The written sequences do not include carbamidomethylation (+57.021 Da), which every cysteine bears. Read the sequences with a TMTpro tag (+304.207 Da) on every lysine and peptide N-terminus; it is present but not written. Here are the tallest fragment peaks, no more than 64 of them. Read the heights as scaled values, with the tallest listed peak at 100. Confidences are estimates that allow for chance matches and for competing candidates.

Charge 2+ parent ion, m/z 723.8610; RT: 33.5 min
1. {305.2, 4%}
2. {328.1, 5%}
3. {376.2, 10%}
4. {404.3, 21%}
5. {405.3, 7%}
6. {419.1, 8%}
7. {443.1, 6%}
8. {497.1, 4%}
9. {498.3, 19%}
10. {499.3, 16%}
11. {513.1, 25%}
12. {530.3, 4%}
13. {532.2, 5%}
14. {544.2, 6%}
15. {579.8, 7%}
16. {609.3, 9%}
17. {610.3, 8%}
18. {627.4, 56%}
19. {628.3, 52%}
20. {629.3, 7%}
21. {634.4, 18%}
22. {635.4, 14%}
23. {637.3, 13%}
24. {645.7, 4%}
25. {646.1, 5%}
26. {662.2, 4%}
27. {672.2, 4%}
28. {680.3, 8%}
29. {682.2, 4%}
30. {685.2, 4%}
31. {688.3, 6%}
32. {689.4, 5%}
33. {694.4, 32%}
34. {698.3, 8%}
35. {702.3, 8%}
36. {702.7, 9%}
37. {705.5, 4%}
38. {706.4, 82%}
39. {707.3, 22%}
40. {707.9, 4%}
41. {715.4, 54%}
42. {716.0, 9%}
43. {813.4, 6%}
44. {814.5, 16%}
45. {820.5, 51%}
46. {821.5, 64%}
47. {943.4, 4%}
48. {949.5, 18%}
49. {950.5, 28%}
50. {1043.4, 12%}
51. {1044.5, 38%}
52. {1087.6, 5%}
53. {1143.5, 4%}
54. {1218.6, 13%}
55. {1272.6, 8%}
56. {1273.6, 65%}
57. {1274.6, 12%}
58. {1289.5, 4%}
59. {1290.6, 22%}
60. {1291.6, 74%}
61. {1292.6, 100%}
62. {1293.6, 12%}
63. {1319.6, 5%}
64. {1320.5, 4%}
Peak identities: 498.3 [y4], 627.4 [y5], 813.4 [y7], 1043.4 [y9], 404.3 [b1], 634.4 [b3], 705.5 [b4], 820.5 [b5], 949.5 [b6], 1272.6 [b9], 609.3 [y5-H2O], 305.2 [y5-H2O^2], 376.2 [a1], 405.3 [b1 13C]
Top candidate: VTEADEHADR
Estimated probability: 99%
PTMs: only the fixed ones
Calculated monoisotopic mass: 1445.7071 Da
Precursor mass error: +0.2 ppm
Intensity explained: 21%
Source protein: MucB/RseB N-terminal domain-containing protein (KY5_4729, A0A291QE18)
Residues: 302-311
Stretches of unproven order: T2-E3, H7-D9

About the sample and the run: Sampled organism(s): Streptomyces formicae. Sample conditions: material: whole-cell biomass; medium: SFM agar; time: 5 days growth. Enzyme: trypsin. Which instrument and fragmentation? Orbitrap Eclipse and CID. Low-resolution MS/MS; allow 0.5 m/z on fragment masses.